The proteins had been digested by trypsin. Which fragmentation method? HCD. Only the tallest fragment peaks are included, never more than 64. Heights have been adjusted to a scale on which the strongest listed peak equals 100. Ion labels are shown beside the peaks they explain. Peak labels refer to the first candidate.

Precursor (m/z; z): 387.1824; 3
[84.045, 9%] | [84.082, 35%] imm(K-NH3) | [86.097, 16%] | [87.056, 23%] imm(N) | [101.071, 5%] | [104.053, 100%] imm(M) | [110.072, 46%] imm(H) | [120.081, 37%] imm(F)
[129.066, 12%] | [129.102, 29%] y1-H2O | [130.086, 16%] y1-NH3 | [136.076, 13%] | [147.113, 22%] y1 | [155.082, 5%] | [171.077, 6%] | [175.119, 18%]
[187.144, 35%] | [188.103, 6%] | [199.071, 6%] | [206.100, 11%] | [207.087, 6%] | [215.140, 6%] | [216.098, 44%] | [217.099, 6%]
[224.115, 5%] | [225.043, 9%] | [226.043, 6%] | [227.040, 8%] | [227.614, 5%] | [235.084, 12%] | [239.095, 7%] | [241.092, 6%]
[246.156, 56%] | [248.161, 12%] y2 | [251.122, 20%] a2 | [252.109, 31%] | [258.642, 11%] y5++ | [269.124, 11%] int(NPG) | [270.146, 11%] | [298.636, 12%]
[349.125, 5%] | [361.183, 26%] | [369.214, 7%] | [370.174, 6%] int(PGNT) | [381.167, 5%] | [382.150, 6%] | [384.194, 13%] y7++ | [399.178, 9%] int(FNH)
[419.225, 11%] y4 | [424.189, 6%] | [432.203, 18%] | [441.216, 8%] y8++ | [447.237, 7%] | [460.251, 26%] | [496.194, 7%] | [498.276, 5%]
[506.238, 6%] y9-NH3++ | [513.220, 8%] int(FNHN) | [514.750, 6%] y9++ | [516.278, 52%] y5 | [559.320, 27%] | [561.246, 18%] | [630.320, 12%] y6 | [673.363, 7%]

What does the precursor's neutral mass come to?
Applying (m/z − 1.00728) × 3 yields 1158.525 Da.

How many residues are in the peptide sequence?
It contains 10 residues.

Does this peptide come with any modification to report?
No, there is none to report.

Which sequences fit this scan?
- MFNHNPGNTK: very high

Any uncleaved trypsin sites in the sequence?
The peptide contains none.